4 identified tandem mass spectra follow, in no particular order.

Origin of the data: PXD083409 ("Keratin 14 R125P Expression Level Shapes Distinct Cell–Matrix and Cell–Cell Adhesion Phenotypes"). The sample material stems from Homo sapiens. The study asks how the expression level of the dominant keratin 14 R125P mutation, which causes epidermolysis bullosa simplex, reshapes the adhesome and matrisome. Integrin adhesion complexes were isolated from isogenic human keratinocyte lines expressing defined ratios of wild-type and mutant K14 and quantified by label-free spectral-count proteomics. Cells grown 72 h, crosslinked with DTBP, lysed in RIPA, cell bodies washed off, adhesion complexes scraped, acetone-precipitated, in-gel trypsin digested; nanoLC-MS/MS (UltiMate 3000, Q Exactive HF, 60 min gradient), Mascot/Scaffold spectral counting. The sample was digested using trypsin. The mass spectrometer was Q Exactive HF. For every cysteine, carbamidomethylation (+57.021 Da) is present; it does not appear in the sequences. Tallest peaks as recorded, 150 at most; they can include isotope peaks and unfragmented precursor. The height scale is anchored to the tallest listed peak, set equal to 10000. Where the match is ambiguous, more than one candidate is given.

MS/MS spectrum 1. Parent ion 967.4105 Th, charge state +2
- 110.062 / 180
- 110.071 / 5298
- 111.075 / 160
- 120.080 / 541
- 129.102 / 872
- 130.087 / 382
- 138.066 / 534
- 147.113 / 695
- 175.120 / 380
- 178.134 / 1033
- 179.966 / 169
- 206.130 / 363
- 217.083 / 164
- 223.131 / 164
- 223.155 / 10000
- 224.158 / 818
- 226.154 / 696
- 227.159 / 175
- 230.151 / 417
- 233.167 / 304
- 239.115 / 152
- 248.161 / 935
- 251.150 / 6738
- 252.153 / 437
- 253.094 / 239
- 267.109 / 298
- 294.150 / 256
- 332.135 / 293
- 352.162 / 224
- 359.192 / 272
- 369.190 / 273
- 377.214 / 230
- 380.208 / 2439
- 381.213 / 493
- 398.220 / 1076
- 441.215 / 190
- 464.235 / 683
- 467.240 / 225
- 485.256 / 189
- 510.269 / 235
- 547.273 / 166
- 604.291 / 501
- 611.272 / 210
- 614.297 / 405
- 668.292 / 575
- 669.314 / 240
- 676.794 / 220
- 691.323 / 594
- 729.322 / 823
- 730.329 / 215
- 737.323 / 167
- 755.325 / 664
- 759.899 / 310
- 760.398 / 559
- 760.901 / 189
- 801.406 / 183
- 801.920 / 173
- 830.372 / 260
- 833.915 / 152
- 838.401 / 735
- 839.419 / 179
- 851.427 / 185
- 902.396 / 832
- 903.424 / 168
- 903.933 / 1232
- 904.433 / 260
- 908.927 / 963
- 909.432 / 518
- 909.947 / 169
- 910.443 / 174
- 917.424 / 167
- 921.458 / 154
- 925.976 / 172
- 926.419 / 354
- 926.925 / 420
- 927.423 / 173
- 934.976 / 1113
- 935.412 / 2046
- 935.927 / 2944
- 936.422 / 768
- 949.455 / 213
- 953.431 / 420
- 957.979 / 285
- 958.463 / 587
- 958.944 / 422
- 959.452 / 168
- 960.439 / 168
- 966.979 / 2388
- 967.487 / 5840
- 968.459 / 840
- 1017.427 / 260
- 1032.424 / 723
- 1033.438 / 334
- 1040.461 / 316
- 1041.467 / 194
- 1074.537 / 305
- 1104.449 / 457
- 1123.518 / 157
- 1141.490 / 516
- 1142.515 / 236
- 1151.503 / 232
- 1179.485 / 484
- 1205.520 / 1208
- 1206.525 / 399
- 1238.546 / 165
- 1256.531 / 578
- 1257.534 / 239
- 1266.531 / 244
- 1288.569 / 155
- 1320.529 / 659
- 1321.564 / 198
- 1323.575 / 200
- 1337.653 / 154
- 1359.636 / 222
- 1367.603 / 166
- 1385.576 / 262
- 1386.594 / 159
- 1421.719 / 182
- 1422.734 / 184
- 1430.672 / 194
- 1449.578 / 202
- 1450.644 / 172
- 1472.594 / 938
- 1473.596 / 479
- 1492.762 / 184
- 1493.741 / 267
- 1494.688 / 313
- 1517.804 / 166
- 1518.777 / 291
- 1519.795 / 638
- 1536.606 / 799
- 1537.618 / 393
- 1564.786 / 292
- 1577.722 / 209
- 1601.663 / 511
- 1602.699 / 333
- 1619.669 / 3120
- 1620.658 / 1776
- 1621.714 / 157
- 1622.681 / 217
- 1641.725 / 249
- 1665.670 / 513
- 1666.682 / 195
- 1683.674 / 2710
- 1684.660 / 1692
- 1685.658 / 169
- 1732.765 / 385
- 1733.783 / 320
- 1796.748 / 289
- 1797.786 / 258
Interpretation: HIFSEDTSDFSGM(+15.99)SETK
Estimated confidence: firm
Chemical formula: C81H120N20O33S
Calculated mass: 1932.8047 Da
Error: +0.9 ppm
Matched intensity: 57%
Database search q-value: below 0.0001
Protein match: Serpin B5 (SERPINB5, P36952)
Location: 295-311
Taxon: Homo sapiens
Peak identities: 223.16: a2; 251.15: b2; 110.07: H immonium; 1619.67: y15-CH4SO; 1683.67: y15; 380.21: b3-H2O; 935.41: precursor-CH4SO++; 1205.52: y11; 398.22: b3; 248.16: y2; 129.10: y1-H2O; 902.40: y8; 729.32: b6; 224.16: a2 13C; 1536.61: y14; 838.40: y8-CH4SO; 1032.42: b9; 147.11: y1; 464.24: y4; 755.33: y7; 1320.53: y12; 691.32: y7-CH4SO; 1256.53: y12-CH4SO; 668.29: y6; 120.08: F immonium; 1665.67: y15-H2O; 604.29: y6-CH4SO; 381.21: b3-H2O 13C; 1179.49: b10; 1104.45: y10; 252.15: b2 13C; 230.15: y2-H2O; 614.30: b5; 1206.53: y11 13C; 1537.62: y14 13C; 1732.77: y16-CH4SO; 130.09: y1-NH3; 1733.78: y16-CH4SO 13C; 1040.46: y10-CH4SO; 1796.75: y16; 359.19: y3-H2O; 1385.58: y13-CH4SO; 830.37: b7; 1017.43: y9; 1266.53: b11; 1257.53: y12-CH4SO 13C; 1151.50: a10; 467.24: b4-H2O; 730.33: b6 13C; 611.27: y5; 1449.58: y13; 1666.68: y15-H2O 13C; 1041.47: y10-CH4SO 13C; 485.26: b4; 737.32: y7-H2O; 547.27: y5-CH4SO; 217.08: internal-SE; 111.08: H immonium 13C

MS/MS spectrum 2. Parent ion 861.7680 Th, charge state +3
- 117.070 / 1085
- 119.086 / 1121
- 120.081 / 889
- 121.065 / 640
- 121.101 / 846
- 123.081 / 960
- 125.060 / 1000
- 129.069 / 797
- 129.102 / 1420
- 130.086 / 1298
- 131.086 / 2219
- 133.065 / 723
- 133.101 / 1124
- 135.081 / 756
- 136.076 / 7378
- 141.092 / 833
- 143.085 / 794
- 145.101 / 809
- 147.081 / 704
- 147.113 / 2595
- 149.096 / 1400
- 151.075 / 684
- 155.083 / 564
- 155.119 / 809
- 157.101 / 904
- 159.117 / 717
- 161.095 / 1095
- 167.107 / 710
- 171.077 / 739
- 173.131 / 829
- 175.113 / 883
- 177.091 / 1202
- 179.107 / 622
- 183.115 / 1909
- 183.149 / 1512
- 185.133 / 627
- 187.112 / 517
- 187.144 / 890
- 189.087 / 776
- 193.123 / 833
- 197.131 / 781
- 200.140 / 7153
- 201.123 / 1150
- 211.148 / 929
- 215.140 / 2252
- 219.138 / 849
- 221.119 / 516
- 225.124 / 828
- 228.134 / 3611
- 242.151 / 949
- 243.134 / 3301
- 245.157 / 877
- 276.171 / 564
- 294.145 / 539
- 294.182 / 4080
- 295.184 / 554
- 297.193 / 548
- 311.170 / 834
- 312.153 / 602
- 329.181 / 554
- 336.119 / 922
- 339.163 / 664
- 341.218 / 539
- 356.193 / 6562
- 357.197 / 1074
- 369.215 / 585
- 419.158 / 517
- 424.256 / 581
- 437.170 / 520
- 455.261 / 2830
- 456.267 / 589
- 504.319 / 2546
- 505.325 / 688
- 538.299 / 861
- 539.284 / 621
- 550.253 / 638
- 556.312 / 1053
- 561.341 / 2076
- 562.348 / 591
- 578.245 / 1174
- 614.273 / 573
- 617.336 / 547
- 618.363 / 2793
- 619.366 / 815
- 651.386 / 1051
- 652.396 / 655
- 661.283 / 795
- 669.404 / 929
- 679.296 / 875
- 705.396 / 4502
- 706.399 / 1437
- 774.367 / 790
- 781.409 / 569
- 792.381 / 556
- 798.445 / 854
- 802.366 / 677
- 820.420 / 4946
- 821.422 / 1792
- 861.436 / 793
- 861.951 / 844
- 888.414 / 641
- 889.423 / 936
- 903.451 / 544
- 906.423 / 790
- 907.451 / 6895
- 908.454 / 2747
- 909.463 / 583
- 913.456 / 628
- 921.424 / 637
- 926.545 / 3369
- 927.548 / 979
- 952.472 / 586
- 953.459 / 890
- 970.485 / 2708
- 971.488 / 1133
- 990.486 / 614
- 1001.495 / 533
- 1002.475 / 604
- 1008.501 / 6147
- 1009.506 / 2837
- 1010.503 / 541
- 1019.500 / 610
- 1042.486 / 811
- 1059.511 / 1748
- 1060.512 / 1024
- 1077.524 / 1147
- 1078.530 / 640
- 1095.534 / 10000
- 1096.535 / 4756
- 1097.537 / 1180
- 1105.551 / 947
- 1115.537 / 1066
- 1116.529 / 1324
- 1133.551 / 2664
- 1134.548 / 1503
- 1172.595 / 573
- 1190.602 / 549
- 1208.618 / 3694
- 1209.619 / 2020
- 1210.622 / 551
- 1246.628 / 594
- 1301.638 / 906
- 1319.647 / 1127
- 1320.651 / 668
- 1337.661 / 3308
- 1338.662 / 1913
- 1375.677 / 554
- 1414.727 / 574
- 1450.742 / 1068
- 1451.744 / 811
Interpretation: NLQVTLEDGYIELSTSDSGGPIFK
Estimated confidence: firm
Chemical formula: C114H179N27O41
Calculated mass: 2582.2752 Da
Error: +2.7 ppm
Matched intensity: 71%
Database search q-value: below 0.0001
Protein match: Laminin subunit alpha-3 (LAMA3, Q16787)
Location: 2815-2838
Taxon: Homo sapiens
Peak identities: 1095.53: y11; 136.08: Y immonium; 200.14: a2; 907.45: y9; 356.19: b3; 1008.50: y10; 820.42: y8; 1096.54: y11 13C; 705.40: y7; 294.18: y2; 1208.62: y12; 228.13: b2; 1337.66: y13; 243.13: internal-LE; 1009.51: y10 13C; 455.26: b4; 618.36: y6; 908.45: y9 13C; 970.49: b9; 1133.55: b10; 147.11: y1; 504.32: y4; 215.14: internal-TL; 561.34: y5; 1209.62: y12 13C; 1338.66: y13 13C; 821.42: y8 13C; 1134.55: b10 13C; 706.40: y7 13C; 129.10: y1-H2O; 1116.53: b10-NH3; 130.09: y1-NH3; 1097.54: y11 13C2; 201.12: internal-VT; 1077.52: y11-H2O; 971.49: b9 13C; 1319.65: y13-H2O; 357.20: b3 13C; 1450.74: y14; 1115.54: b10-H2O; 556.31: b5; 651.39: b6-H2O; 242.15: internal-LQ; 1105.55: y21-H2O++; 336.12: internal-DGY; 187.14: internal-TL-CO; 953.46: b9-NH3; 120.08: F immonium; 538.30: b5-H2O; 311.17: internal-QVT-H2O; 173.13: internal-VT-CO; 225.12: internal-LE-H2O; 619.37: y6 13C; 1451.74: y14 13C; 197.13: internal-TL-H2O; 189.09: internal-ST; 171.08: internal-ST-H2O; 505.33: y4 13C; 1320.65: y13-H2O 13C; 339.16: b3-NH3; 1078.53: y11-H2O 13C; 913.46: b8; 539.28: b5-NH3; 990.49: y10-H2O; 1246.63: b11; 562.35: y5 13C; 456.27: b4 13C; 952.47: b9-H2O; 909.46: y9 13C2; 781.41: b7-NH3; 155.08: internal-GP; 276.17: y2-H2O; 1375.68: b12; 295.18: y2 13C; 329.18: internal-QVT; 1210.62: y12 13C2; 1190.60: y12-H2O; 1010.50: y10 13C2; 341.22: internal-LQV

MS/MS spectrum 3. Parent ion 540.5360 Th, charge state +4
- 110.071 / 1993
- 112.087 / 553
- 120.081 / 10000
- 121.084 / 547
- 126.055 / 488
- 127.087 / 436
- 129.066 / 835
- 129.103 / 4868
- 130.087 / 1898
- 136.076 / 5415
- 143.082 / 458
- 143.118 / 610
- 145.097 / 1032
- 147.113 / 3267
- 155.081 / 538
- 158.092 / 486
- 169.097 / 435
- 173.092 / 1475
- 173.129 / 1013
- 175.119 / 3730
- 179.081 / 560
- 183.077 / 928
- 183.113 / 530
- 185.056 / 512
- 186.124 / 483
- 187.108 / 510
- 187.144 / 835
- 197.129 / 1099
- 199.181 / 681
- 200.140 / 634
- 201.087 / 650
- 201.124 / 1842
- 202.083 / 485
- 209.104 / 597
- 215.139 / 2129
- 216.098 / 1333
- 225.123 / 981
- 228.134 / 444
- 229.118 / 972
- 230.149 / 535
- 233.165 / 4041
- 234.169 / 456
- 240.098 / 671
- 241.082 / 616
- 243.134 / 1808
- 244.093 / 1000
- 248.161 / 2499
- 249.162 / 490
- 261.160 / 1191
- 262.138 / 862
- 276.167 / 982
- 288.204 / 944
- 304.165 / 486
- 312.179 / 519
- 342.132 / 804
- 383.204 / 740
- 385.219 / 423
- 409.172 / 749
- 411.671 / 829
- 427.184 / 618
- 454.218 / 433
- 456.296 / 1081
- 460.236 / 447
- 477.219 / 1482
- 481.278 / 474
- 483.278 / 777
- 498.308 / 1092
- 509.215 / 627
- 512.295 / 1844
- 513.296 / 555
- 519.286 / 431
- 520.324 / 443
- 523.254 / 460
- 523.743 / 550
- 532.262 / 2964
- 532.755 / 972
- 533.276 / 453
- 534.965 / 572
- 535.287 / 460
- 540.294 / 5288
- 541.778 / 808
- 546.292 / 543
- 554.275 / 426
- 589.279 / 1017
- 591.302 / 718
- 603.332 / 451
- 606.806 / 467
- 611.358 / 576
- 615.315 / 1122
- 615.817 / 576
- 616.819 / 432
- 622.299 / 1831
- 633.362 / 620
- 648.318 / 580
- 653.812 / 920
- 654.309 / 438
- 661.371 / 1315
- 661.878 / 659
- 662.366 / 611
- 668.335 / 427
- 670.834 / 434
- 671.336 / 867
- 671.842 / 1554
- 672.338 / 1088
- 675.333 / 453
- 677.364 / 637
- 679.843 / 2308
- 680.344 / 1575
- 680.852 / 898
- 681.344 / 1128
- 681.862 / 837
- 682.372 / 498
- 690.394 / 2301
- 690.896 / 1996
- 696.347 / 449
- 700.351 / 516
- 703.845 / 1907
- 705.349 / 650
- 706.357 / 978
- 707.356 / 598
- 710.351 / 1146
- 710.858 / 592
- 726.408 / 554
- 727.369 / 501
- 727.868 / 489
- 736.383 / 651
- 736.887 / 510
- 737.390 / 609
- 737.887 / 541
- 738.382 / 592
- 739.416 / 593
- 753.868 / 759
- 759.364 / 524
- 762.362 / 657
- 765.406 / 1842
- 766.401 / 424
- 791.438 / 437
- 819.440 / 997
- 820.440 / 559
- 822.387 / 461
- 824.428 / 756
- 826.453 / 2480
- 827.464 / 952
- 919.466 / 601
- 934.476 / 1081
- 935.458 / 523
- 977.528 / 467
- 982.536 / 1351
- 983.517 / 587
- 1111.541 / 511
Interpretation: KQQLYVSSNEGVSQVSLHR
Estimated confidence: firm
Chemical formula: C92H151N29O31
Calculated mass: 2158.1131 Da
Error: +0.8 ppm
Matched intensity: 23%
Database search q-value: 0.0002
Protein match: Semaphorin-3C (SEMA3C, Q99985)
Location: 495-513
Taxon: Homo sapiens
Peak identities: 120.08: b2-H2O++; 136.08: Y immonium; 175.12: y1; 826.45: y7; 110.07: H immonium; 512.30: y4; 982.54: y9; 661.37: b5; 498.31: b4; 827.46: y7 13C; 824.43: b15++; 739.42: y6; 648.32: y12-NH3++; 611.36: y5; 513.30: y4 13C; 112.09: R-NH3 immonium; 312.18: y2; 700.35: y13++; 158.09: y1-NH3; 481.28: b4-NH3; 533.28: internal-QQLY; 385.22: b3

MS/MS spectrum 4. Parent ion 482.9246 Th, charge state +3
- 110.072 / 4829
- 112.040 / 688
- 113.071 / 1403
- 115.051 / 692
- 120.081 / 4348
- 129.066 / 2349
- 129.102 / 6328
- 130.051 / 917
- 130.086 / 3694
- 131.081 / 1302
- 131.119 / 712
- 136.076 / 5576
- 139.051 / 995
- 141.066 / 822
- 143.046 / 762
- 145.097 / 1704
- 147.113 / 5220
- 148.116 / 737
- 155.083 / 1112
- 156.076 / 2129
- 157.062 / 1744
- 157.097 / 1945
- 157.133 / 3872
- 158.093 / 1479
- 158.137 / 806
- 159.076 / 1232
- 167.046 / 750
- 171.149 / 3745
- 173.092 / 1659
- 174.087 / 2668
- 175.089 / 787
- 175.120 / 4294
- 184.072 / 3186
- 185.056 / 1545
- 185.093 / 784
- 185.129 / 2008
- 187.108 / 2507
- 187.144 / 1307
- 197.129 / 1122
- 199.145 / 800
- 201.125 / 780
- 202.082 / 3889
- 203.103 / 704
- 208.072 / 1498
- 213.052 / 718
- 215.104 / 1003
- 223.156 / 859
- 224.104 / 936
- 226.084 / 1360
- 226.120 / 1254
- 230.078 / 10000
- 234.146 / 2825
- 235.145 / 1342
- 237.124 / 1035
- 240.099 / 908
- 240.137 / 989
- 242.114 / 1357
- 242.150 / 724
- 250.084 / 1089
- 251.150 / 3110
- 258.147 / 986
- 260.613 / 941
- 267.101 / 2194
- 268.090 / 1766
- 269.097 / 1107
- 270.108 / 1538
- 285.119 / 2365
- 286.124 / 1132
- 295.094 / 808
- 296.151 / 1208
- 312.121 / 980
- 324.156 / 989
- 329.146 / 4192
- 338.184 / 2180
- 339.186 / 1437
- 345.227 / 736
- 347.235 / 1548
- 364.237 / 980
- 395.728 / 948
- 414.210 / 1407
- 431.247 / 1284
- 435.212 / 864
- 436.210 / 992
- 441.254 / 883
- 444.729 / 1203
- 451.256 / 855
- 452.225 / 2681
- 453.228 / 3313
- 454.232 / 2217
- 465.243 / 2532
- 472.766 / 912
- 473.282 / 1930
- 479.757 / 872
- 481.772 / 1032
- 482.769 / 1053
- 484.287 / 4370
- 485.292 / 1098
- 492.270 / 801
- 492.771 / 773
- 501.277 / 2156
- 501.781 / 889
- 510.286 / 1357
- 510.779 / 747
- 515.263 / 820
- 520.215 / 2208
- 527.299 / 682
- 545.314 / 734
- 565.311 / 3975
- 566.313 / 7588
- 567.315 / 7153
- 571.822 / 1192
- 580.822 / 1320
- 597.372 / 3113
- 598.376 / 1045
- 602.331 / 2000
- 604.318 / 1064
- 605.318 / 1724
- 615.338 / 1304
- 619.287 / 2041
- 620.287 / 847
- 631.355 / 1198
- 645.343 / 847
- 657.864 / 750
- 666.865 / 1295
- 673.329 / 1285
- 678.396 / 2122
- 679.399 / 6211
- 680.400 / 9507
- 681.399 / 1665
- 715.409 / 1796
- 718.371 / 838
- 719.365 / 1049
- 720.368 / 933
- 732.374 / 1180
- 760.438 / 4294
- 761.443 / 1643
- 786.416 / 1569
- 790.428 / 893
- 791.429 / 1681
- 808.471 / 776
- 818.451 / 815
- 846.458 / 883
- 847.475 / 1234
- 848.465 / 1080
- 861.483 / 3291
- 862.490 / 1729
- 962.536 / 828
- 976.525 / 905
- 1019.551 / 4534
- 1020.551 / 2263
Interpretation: NDVVGTTYLHLSK
Estimated confidence: firm
Chemical formula: C64H103N17O21
Calculated mass: 1445.7514 Da
Error: +0.4 ppm
Matched intensity: 31%
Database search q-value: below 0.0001
Protein match: Myoferlin (MYOF, Q9NZM1)
Location: 451-463
Taxon: Homo sapiens
Peak identities: 230.08: b2; 129.10: y1-H2O; 136.08: Y immonium; 147.11: y1; 110.07: H immonium; 1019.55: y9; 760.44: y6; 329.15: b3; 202.08: a2; 130.09: y1-NH3; 861.48: y7; 597.37: y5; 234.15: y2; 1020.55: y9 13C; 338.18: internal-HLS; 501.28: y9-H2O++; 862.49: y7 13C; 761.44: y6 13C; 347.24: y3; 510.29: y9++; 666.87: y12++; 431.25: y7++; 598.38: y5 13C; 240.14: internal-VGT-H2O; 258.15: internal-VGT; 312.12: b3-NH3; 364.24: internal-LHL; 472.77: y8-H2O++; 501.78: y9-H2O++ 13C; 962.54: y8; 515.26: internal-TYLH; 657.86: y12-H2O++; 148.12: y1 13C; 213.05: b2-NH3; 527.30: internal-YLHL